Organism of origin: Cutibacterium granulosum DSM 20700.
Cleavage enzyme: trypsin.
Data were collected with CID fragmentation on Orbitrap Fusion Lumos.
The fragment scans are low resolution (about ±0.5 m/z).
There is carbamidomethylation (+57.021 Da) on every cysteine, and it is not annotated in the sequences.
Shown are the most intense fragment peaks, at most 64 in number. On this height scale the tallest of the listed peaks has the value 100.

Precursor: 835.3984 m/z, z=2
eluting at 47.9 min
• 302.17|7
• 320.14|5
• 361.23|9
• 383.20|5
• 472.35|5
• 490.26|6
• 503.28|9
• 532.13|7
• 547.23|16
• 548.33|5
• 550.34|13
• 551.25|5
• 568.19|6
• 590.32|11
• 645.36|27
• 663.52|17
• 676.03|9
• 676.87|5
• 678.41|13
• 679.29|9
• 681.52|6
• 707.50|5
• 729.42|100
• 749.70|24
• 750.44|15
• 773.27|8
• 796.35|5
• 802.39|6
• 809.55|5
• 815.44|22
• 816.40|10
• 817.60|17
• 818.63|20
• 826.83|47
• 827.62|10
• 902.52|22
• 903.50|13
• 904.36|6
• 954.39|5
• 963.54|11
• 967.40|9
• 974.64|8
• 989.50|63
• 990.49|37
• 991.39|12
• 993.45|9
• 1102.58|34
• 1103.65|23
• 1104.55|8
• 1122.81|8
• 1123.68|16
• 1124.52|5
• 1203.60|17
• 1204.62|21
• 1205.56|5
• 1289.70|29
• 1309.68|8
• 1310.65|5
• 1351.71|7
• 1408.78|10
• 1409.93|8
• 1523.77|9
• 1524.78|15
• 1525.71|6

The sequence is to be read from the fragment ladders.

Precursor m/z 835.3984, charge 2+, neutral mass 1668.782 Da.

The y series is read from the C-terminus and starts from water plus a proton (19.018):
y ion 361.23: +342.21 = perhaps R + W (order unknown)
y ion 490.26: +129.03 = E
y ion 547.23: +56.97 = G
y ion 678.41: +131.18 = M
y ion 815.44: +137.03 = H
y ion 902.52: +87.08 = S
y ion 989.50: +86.98 = S
y ion 1102.58: +113.08 = L/I
y ion 1203.60: +101.02 = T
From the end of the y ladder to the whole peptide (MH+): 466.19 = a gap of unknown composition

b ladder, read from the N-terminal end, beginning with a proton (1.007):
b ion 320.14: +319.13 = perhaps R + Y (order unknown)
b ion 568.19: +248.05 = perhaps F + T, or M(+15.99) + T (order unknown)
b ion 681.52: +113.33 = L/I
b ion 1123.68: +442.16 = a gap of unknown composition
b ion 1309.68: +186.00 = perhaps W, or A + D, or E + G, or S + V (order unknown)
b ion 1408.78: +99.10 = V
b ion 1523.77: +114.99 = D
Gap from the last b ion to MH+ - H2O: 128.01 = K/Q

Given the precursor mass, the b ion at 320.14 and the y ion at 1203.60 break bonds that are 147.06 apart: F

Combined: (319.13 Da)FTLSSHMGEVD(K/Q). These steps give only the mass of each gap. Leu and Ile weigh the same, so both are written L.

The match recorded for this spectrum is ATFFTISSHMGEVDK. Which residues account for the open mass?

The gap of 319.13 is ATF, calculated 319.153.
Total: 1668.782 Da calculated, 1668.782 Da from the precursor.

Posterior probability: 0.99
Peak identities:
b3-H2O: 302.17
b3: 320.14
y3: 361.23
y4-H2O: 472.35
y4: 490.26
y5: 547.23
y5+i: 548.33
b5-H2O: 550.34
b5-H2O+i: 551.25
b5: 568.19
b6-H2O: 663.52
y12^2: 676.03
y6: 678.41
b6: 681.52
y13^2: 749.70
b7-H2O: 750.44
y7: 815.44
y7+i: 816.40
prec-H2O^2: 826.83
y8: 902.52
y8+i: 903.50
y9: 989.50
y9+i: 990.49
y10: 1102.58
y10+i: 1103.65
b10: 1123.68
b10+i: 1124.52
y11: 1203.60
b12: 1309.68
b12+i: 1310.65
b13: 1408.78
b13+i: 1409.93
b14: 1523.77